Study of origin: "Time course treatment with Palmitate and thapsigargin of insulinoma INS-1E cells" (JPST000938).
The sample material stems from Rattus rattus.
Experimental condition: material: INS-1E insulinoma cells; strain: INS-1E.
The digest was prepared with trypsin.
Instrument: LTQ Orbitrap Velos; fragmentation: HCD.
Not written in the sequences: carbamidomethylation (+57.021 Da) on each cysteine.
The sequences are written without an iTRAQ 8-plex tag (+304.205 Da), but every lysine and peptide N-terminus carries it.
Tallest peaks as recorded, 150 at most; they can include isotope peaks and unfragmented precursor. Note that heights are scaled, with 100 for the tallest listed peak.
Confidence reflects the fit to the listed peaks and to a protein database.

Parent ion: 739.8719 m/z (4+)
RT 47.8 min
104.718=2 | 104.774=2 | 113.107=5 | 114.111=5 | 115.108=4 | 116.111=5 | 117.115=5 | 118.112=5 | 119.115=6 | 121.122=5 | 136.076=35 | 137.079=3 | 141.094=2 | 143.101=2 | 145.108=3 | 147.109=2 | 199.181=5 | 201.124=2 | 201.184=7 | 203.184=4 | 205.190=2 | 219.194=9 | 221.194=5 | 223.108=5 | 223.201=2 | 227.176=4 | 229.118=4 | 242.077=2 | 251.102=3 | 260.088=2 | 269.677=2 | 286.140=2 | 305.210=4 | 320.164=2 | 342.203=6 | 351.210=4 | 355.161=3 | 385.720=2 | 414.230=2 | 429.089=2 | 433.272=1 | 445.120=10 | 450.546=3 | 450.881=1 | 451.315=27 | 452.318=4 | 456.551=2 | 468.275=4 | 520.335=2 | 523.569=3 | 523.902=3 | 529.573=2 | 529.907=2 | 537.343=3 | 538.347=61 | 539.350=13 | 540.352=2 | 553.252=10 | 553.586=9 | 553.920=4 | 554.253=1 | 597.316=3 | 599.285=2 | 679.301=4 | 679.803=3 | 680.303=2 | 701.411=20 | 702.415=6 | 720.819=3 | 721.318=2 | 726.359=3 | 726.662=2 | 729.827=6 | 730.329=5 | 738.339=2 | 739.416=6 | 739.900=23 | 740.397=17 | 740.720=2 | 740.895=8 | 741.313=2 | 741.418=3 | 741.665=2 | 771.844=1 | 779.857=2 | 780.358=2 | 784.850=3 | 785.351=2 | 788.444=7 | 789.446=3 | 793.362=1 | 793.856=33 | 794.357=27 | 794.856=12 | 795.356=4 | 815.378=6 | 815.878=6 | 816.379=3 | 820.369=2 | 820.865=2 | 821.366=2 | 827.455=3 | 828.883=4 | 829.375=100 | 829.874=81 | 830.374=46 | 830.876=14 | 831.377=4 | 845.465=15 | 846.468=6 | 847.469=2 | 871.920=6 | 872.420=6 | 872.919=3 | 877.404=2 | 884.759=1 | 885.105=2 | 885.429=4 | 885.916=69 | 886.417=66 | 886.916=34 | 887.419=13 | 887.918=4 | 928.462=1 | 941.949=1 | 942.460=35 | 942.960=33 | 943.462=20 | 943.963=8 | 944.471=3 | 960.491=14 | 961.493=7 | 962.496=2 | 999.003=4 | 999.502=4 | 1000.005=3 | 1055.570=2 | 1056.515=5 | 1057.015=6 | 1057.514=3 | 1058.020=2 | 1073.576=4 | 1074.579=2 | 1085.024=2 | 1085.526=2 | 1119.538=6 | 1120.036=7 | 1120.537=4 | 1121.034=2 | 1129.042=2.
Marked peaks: 451.315 (y1 +K), 538.347 (y2 +S), 269.677 (y2^2+), 701.411 (y3 +Y), 351.210 (y3^2+), 788.444 (y4 +S), 845.465 (y5 +G), 960.491 (y6 +D), 1073.576 (y7 +L), 468.275 (b1 +Y), 597.316 (b2 +E), 726.359 (b3 +E), 599.285 (b7^2+), 679.301 (b8^2+ +C), 729.827 (b9^2+ +T), 793.856 (b10^2+ +Q), 829.375 (b11^2+ +A), 885.916 (b12^2+ +I), 942.460 (b13^2+ +L), 999.003 (b14^2+ +L), 1056.515 (b15^2+ +D), 1085.024 (b16^2+ +G), 520.335 (y2-H2O), 342.203 (y3-H2O^2+), 385.720 (y4-H2O^2+), 827.455 (y5-H2O), 414.230 (y5-H2O^2+), 1055.570 (y7-H2O), 720.819 (b9-H2O^2+), 784.850 (b10-H2O^2+), 820.369 (b11-H2O^2+), 820.865 (b11-NH3^2+), 877.404 (b12-NH3^2+), 1119.538 (b17-H2O^2+), 199.181 (int IL-CO), 201.124 (int LD-CO), 223.108 (int SY-CO), 227.176 (int IL), 229.118 (int LD), 242.077 (int DGS-H2O), 251.102 (int SY), 260.088 (int DGS), 286.140 (int LDG), 136.076 (immonium Y), 305.210 (intact tag), 113.107 (tag reporter), 114.111 (tag reporter), 115.108 (tag reporter), 116.111 (tag reporter), 117.115 (tag reporter), 118.112 (tag reporter), 119.115 (tag reporter), 121.122 (tag reporter), 137.079 (immonium Y isotope), 452.318 (y1 isotope), 539.350 (y2 isotope), 540.352 (y2 2nd isotope), 679.803 (b8^2+ isotope), 680.303 (b8^2+ 2nd isotope), 702.415 (y3 isotope), 721.318 (b9-H2O^2+ isotope), 730.329 (b9^2+ isotope), 785.351 (b10-H2O^2+ isotope), 789.446 (y4 isotope), 794.357 (b10^2+ isotope), 794.856 (b10^2+ 2nd isotope), 795.356 (b10^2+ 3rd isotope), 821.366 (b11-NH3^2+ isotope), 829.874 (b11^2+ isotope), 830.374 (b11^2+ 2nd isotope), 830.876 (b11^2+ 3rd isotope), 846.468 (y5 isotope), 847.469 (y5 2nd isotope), 886.417 (b12^2+ isotope), 886.916 (b12^2+ 2nd isotope), 887.419 (b12^2+ 3rd isotope), 942.960 (b13^2+ isotope), 943.462 (b13^2+ 2nd isotope), 943.963 (b13^2+ 3rd isotope), 961.493 (y6 isotope), 962.496 (y6 2nd isotope), 999.502 (b14^2+ isotope), 1000.005 (b14^2+ 2nd isotope), 1057.015 (b15^2+ isotope), 1057.514 (b15^2+ 2nd isotope), 1058.020 (b15^2+ 3rd isotope), 1074.579 (y7 isotope), 1085.526 (b16^2+ isotope), 1120.036 (b17-H2O^2+ isotope), 1120.537 (b17-H2O^2+ 2nd isotope), 1121.034 (b17-H2O^2+ 3rd isotope)
Peptide: YEEAERDCTQAILLDGSYSK
Conf.: near certain
Next best: nothing close
PTMs: only the fixed ones; Monoisotopic mass: 2955.4745 Da; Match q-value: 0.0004; Observed mass: 2955.458 Da; Order not fixed by the main ion series: A4-D7